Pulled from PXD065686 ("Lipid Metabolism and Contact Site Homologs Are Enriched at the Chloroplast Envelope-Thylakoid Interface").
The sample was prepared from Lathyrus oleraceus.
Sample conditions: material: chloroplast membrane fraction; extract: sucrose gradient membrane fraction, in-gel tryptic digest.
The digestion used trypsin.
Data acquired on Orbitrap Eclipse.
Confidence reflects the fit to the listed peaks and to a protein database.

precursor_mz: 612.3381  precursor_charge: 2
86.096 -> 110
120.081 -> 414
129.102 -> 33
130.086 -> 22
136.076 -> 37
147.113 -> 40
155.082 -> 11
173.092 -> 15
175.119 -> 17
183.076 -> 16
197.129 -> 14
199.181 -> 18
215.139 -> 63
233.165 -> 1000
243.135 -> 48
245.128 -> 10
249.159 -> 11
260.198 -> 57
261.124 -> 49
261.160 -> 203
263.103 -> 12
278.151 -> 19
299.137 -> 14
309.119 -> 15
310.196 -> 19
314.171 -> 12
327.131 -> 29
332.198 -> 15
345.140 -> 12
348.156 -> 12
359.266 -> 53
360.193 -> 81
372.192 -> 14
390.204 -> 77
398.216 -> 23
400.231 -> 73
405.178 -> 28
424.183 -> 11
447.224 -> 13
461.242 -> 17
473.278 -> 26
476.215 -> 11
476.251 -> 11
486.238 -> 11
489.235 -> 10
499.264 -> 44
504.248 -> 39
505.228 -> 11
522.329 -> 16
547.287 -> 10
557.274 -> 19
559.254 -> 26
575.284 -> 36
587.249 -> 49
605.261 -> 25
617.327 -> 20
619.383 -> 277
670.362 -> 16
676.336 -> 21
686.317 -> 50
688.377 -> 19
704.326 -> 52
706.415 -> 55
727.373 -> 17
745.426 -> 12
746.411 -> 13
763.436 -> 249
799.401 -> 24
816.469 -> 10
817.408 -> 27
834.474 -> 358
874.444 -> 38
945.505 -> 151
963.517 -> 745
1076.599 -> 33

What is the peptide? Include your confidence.
* FIEAGSPYVLK (firm, 99%)

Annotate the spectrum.
y1 +K = 147.11 | y2 +L = 260.20 | y3 +V = 359.27 | y4 +Y = 522.33 | y5 +P = 619.38 | y5^2+ = 310.20 | y6 +S = 706.42 | y7 +G = 763.44 | y8 +A = 834.47 | y9 +E = 963.52 | y10 +I = 1076.60 | b2 +FI = 261.16 | b3 +E = 390.20 | b4 +A = 461.24 | y1-H2O = 129.10 | y1-NH3 = 130.09 | y7-H2O = 745.43 | y7-NH3 = 746.41 | y8-H2O = 816.47 | y9-H2O = 945.51 | b3-H2O = 372.19 | a2 = 233.17 | IE-CO internal = 215.14 | IE internal = 243.14 | PY internal = 261.12 | IEA internal = 314.17 | EAGS internal = 345.14 | SPY internal = 348.16 | PYV internal = 360.19 | GSPY internal = 405.18 | SPYV internal = 447.22 | PYVL internal = 473.28 | Imm-L/I = 86.10 | Imm-F = 120.08 | Imm-Y = 136.08

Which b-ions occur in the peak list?
b2, b3 and b4.

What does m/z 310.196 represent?
m/z 310.196 is labelled y5^2+, which refers to the last 5 residues (PYVLK), charge 2+.